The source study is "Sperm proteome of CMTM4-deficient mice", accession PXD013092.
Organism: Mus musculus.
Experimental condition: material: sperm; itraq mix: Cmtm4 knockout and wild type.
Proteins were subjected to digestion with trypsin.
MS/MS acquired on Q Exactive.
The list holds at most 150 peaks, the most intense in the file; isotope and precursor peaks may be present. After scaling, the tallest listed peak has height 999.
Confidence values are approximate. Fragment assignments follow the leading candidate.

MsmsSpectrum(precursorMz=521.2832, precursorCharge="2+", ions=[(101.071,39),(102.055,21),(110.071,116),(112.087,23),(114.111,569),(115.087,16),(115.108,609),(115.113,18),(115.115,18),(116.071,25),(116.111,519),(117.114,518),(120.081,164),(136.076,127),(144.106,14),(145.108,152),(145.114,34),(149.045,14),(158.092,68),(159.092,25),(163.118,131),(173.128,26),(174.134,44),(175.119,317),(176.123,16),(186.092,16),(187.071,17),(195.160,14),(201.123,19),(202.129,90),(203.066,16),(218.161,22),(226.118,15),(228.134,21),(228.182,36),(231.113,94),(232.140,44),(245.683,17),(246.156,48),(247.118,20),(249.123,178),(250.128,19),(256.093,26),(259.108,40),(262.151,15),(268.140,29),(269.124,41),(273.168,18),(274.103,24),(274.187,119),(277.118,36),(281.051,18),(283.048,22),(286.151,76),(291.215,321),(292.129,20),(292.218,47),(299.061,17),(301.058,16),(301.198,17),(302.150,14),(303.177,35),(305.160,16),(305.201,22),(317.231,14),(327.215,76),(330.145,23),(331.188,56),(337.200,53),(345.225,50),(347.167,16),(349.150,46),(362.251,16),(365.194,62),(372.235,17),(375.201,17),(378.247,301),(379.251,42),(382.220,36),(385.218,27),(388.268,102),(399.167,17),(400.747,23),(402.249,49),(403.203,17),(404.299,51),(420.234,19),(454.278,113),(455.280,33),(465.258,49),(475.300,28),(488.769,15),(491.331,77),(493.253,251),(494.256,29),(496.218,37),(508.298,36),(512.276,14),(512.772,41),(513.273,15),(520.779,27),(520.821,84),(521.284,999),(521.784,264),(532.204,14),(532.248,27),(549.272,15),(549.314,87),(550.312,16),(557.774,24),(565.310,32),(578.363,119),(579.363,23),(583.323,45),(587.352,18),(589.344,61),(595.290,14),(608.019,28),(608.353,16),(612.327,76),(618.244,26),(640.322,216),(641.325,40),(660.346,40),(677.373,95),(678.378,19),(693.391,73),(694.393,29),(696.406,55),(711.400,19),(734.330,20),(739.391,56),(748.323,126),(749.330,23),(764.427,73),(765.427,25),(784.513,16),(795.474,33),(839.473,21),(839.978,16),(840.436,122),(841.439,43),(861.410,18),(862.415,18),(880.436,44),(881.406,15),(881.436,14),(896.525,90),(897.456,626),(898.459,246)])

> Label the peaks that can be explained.
p^2: 521.28
reporter: 115.11
reporter: 114.11
reporter: 116.11
reporter: 117.11
y1: 175.12
p^2 13C: 521.78
b3: 493.25
b4: 640.32
imm F: 120.08
intact tag: 145.11
imm Y: 136.08
y6: 840.44
y5: 677.37
b1: 202.13
y4: 549.31
y2-NH3: 286.15
a4: 612.33
y1-NH3: 158.09
b2: 365.19
b5: 739.39
a2: 337.20
y3: 402.25
a3: 465.26
a1: 174.13
y6 13C: 841.44
p-NH3^2: 512.77
y5-NH3: 660.35
b4 13C: 641.33
imm Q: 101.07
y2: 303.18
b3 13C: 494.26
y3-NH3: 385.22
imm R-NH3: 112.09
y5 13C: 678.38
reporter: 115.12
reporter: 115.11
int QFV: 375.20
y4 13C: 550.31
y1 13C: 176.12
p-NH3^2 13C: 513.27
p-H2O^2: 512.28

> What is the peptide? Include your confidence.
{"[iTRAQ4plex]-GYQFVQR": "99%"}

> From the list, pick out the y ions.
y1, y2, y3, y4, y5 and y6.